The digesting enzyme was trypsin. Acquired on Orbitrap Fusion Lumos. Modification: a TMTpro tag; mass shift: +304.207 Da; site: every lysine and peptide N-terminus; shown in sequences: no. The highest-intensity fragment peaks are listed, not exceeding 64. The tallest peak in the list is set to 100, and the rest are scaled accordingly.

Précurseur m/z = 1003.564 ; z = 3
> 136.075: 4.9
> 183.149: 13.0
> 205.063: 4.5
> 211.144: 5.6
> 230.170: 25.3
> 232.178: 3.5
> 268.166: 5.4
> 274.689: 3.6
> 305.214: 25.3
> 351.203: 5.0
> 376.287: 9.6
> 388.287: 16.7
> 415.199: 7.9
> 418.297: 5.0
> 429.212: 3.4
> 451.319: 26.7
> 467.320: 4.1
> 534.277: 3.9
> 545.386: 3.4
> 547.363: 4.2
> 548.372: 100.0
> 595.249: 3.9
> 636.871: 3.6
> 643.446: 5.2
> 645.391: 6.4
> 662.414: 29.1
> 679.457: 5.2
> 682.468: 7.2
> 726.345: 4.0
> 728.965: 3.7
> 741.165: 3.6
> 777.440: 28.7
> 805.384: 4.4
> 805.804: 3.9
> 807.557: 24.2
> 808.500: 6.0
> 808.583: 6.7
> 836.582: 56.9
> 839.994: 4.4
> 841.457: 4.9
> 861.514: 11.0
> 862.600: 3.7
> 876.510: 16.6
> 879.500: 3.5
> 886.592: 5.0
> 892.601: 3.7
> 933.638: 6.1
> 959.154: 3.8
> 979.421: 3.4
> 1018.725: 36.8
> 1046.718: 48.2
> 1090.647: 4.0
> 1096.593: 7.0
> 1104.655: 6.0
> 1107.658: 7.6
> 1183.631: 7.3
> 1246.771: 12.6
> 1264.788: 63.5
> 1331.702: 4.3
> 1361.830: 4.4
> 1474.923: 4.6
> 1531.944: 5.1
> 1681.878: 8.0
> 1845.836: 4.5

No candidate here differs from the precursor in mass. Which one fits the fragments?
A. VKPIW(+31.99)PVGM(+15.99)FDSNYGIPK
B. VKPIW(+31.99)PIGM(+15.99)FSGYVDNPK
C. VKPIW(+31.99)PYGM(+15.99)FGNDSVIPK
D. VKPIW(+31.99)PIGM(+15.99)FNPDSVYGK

B: VKPIW(+31.99)PIGM(+15.99)FSGYVDNPK. Counting the matched b and y ions gives 9 for A, 17 for B, 9 for C and 11 for D.

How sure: good
Ions assigned: y1 (451.319), y2 (548.372), y2++ (274.689), y3 (662.414), y4 (777.440), y5 (876.510), y7 (1096.593), y8 (1183.631), b2 (836.582), b3 (933.638), b3++ (467.320), b4 (1046.718), b5 (1264.788), b6 (1361.830), b7 (1474.923), b8 (1531.944), b9++ (839.994), y3-NH3 (645.391), b5-H2O (1246.771), b7-H2O++ (728.965), a1 (376.287), a2 (808.583), a4 (1018.725), PI-CO internal (183.149), GM(+15.99) internal (205.063), PI internal (211.144), PIG internal (268.166), PIGM(+15.99) internal (415.199), PIW(+31.99) internal (429.212), KPI internal (643.446), KPIW(+31.99) internal (861.514), imm(Y) (136.075), intact tag (305.214)